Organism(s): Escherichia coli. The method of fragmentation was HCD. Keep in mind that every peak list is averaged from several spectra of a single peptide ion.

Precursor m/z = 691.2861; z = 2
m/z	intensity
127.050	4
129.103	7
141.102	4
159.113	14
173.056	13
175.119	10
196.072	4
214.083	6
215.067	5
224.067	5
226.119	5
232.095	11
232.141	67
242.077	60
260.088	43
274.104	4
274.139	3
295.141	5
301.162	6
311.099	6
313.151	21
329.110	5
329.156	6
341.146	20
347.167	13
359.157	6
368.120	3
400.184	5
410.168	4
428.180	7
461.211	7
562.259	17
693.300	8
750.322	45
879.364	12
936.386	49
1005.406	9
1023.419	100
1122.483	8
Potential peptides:
  N[Deamidated]GSVSGEGMTNN[Deamidated]GR, confident, 98%
Molecular formula: C51H84N18O25S; Theoretical neutral mass: 1380.5576 Da; Backbone bonds with an ion: 12 of 13; Residues the ladder does not order: N1-G2
Peak labels:
| m/z | ion |
|---|---|
| 173.056 | b2 |
| 175.119 | y1 |
| 232.095 | a3 |
| 232.141 | y2 |
| 242.077 | b3-H2O |
| 260.088 | b3 |
| 274.104 | internal SGE |
| 274.139 | internal SVS |
| 329.156 | y3-H2O |
| 341.146 | b4-H2O |
| 347.167 | y3 |
| 359.157 | b4 |
| 428.180 | b5-H2O |
| 461.211 | y4 |
| 562.259 | y5 |
| 693.300 | y6 |
| 750.322 | y7 |
| 879.364 | y8 |
| 936.386 | y9 |
| 1005.406 | y10-H2O |
| 1023.419 | y10 |
| 1122.483 | y11 |